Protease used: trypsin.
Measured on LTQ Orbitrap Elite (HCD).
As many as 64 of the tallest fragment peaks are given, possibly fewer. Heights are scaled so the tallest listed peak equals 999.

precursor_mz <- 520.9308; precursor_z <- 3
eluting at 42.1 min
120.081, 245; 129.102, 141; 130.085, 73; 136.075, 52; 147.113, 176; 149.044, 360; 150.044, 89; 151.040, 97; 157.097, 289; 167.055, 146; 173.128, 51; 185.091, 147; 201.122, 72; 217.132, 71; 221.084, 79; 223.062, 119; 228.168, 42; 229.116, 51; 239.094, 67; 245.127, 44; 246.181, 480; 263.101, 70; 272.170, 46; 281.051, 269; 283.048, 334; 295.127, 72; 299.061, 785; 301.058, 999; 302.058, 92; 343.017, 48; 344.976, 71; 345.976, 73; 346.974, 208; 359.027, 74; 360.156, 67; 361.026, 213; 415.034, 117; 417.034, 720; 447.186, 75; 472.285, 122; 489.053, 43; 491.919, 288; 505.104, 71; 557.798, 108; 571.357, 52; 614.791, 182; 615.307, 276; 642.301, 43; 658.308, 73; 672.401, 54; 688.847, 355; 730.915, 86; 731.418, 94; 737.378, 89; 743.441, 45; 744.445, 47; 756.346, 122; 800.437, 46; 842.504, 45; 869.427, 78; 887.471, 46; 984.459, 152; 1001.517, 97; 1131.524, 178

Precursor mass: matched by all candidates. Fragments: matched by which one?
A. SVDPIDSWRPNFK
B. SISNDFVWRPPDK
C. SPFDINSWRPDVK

SPFDINSWRPDVK (C). Compare the matched b and y ions: 2 for A, 3 for B and 12 for C.

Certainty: 0.99
Peaks accounted for: 147.11 y1, 246.18 y2, 800.44 y6, 887.47 y7, 1001.52 y8, 557.80 y9^2+, 615.31 y10^2+, 688.85 y11^2+, 737.38 y12^2+, 491.92 y12^3+, 185.09 b2, 447.19 b4, 658.31 b11^2+, 129.10 y1-H2O, 130.09 y1-NH3, 228.17 y2-H2O, 157.10 a2, 360.16 internal PFD, 120.08 immonium F